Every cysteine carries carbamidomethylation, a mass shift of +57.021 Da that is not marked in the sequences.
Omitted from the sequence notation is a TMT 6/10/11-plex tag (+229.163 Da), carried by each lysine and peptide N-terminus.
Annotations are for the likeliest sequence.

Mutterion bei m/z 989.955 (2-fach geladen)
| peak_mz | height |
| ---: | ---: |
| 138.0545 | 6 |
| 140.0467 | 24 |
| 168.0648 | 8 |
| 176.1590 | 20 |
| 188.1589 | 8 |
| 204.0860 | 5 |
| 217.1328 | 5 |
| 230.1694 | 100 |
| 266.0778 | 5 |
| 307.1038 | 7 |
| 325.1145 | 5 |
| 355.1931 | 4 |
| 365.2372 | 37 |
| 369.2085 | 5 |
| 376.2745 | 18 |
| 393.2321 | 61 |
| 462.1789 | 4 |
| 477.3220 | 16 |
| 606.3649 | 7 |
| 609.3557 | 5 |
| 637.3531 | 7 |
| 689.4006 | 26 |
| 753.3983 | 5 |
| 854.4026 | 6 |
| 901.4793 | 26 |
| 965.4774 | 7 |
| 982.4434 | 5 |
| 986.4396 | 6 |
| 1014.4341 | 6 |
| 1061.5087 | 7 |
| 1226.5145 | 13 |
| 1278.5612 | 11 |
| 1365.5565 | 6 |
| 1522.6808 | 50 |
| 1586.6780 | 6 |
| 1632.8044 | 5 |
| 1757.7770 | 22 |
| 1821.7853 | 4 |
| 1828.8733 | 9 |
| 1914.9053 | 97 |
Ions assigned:
- y1, 376.2745
- y2, 477.3220
- y3, 606.3649
- y4, 753.3983
- y6, 965.4774
- y11, 1586.6780
- b1, 393.2321
- b3, 637.3531
- b5, 854.4026
- b6, 1014.4341
- b8, 1226.5145
- y4-CH4SO, 689.4006
- y6-CH4SO, 901.4793
- y7-CH4SO, 1061.5087
- y9-CH4SO, 1278.5612
- y11-CH4SO, 1522.6808
- a1, 365.2372
- a3, 609.3557
- a6, 986.4396
- internal PFGC, 462.1789
- tag ion, 230.1694
First choice: YPFGCCPDM[Oxidation]ETK
ID confidence: 0.99
Lower-ranked matches: none
Molecular formula: C80[13C]8H133N17[15N]2O26S3
Explained intensity: 63%
Cleavages seen: 8 of 11
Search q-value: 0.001
Taxon: Nematostella vectensis
Precursor neutral mass: 1977.895 Da
Order not shown by the fragments: P2-F3, G4-C5, P7-D8

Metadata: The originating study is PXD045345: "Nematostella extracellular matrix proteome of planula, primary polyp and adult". Biological source: Nematostella vectensis. Sample details: material: decellularized mesoglea (extracellular matrix). Enzymatic digestion was performed using trypsin. Data acquired on Q Exactive.